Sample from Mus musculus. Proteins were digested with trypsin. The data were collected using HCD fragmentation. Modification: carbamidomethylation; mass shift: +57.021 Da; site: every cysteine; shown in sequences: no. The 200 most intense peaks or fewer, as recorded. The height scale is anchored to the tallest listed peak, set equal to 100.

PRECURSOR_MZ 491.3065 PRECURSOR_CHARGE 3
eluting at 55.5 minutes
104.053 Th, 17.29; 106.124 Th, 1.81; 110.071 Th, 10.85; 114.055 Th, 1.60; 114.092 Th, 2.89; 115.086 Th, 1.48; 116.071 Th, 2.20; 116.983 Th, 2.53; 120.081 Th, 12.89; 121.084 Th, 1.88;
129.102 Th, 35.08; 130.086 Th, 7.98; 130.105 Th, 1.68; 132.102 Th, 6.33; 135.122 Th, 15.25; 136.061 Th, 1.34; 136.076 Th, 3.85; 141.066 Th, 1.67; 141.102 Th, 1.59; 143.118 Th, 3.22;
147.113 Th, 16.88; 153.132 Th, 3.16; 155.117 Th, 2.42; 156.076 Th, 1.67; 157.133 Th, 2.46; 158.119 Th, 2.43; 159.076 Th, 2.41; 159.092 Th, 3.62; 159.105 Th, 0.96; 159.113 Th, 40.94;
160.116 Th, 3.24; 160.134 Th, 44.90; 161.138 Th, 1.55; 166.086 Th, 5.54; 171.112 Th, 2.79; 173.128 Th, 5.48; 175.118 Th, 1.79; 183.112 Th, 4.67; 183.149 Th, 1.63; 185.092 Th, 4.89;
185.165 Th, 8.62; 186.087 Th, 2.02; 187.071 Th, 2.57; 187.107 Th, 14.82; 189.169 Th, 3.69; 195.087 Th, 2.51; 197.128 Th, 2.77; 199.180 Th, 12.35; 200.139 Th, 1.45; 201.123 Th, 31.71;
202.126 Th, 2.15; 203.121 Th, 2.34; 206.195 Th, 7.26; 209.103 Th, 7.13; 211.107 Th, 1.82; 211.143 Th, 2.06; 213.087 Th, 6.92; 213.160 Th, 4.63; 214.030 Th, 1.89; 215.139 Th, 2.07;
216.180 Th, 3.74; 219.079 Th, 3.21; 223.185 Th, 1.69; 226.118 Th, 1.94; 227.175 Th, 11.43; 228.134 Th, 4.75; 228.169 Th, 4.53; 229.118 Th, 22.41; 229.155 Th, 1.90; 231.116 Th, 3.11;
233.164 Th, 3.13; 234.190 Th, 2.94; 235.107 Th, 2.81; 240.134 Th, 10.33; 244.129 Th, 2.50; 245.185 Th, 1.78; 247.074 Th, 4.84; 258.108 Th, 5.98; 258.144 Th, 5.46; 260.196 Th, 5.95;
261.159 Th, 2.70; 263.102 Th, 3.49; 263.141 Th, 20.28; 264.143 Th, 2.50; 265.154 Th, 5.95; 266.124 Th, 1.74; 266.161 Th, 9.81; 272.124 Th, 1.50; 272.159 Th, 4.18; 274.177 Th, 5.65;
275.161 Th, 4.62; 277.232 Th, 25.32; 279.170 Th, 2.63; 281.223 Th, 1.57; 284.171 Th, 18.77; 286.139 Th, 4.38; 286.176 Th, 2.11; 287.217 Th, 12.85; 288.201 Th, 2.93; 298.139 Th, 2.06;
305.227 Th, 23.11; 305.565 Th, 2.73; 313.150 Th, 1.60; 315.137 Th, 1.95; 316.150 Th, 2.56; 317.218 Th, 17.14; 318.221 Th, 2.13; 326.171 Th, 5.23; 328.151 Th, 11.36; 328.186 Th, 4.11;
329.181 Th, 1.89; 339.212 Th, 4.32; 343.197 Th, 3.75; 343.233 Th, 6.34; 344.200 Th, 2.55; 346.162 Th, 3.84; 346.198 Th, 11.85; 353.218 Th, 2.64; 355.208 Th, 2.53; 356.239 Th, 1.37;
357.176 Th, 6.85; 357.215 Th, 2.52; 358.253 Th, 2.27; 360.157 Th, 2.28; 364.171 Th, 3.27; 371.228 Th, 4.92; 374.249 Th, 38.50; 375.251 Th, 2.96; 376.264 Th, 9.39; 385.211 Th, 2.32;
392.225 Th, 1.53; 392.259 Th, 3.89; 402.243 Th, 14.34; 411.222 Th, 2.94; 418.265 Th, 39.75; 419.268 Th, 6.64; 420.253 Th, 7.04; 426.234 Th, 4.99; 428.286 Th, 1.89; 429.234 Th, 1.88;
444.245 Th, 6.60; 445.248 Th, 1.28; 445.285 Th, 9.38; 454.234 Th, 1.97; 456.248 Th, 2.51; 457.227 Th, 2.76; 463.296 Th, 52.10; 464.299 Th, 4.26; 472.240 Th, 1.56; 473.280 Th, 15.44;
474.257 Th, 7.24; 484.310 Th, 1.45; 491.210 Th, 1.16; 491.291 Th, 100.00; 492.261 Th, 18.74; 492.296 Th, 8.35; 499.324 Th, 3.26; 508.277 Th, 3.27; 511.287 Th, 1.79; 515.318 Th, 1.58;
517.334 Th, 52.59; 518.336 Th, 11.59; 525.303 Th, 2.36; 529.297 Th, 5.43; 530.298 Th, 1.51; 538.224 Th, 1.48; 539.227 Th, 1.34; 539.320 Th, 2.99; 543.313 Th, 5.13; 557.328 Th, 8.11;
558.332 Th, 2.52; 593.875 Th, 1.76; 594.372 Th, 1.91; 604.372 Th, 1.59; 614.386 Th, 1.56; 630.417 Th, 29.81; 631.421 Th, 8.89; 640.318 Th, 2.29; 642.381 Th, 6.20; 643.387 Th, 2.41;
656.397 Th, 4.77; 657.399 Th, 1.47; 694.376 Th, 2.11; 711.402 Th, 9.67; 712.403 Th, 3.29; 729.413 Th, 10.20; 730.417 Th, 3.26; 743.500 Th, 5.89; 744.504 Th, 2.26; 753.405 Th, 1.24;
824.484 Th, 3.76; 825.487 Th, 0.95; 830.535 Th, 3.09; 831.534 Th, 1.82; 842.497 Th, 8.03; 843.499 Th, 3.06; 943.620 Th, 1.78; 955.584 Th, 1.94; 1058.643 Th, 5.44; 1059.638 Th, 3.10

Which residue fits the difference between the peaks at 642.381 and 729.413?
The gap equals 87.032 and corresponds to serine (S), which has a residue mass of 87.032.

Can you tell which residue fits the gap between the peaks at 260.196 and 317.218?
Subtraction gives 57.022, which matches the residue mass of glycine (G) (57.021).

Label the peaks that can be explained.
y1 +K at 147.113; y2 +L at 260.196; y3 +G at 317.218; y3^2 at 159.113; y4 +T at 418.265; y5 +V at 517.334; y6 +I at 630.417; y7 +L at 743.500; y8 +S at 830.535; y9 +L at 943.620; y10 +D at 1058.643; y11^2 +K at 593.875; b2 +SV at 187.107; b3 +V at 286.176; b5 +KD at 529.297; b5^2 at 265.154; b6 +L at 642.381; b7 +S at 729.413; b8 +L at 842.497; b9 +I at 955.584; y1-18 at 129.102; y1-17 at 130.086; y4-17^2 at 201.123; y5-18 at 499.324; b5-18 at 511.287; b7-18 at 711.402; b8-18 at 824.484; a6 at 614.386; internal-VTG-18 at 240.134; internal-VTG at 258.144; internal-TGL at 272.159; internal-DLS-18 at 298.139; internal-DLS at 316.150; internal-VKD at 343.197; internal-KDL at 357.215; internal-IVTG at 371.228; internal-DLSL at 429.234; internal-KDLS at 444.245; y1-18 13C at 130.105; y3 13C at 318.221; y4 13C at 419.268; internal-KDLS 13C at 445.248; y5 13C at 518.336; b5 13C at 530.298; y11^2 13C at 594.372; y6 13C at 631.421; b6 13C at 643.387; b7-18 13C at 712.403; b7 13C at 730.417; y7 13C at 744.504; b8-18 13C at 825.487; y8 13C at 831.534; b8 13C at 843.499; y10 13C at 1059.638

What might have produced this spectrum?
SVVKDLSLIVTGLK (prob. 0.99)

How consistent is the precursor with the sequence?
From the calculated m/z, 491.3080, an error of -3.0 ppm follows.

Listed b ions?
b2, b3, b5, b6, b7, b8 and b9.

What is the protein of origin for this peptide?
Titin (Ttn, A2ASS6), residues 20640 to 20653.

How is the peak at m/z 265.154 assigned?
The ion b5^2 gives the peak at m/z 265.154; it corresponds to the first 5 residues (SVVKD), charge 2+.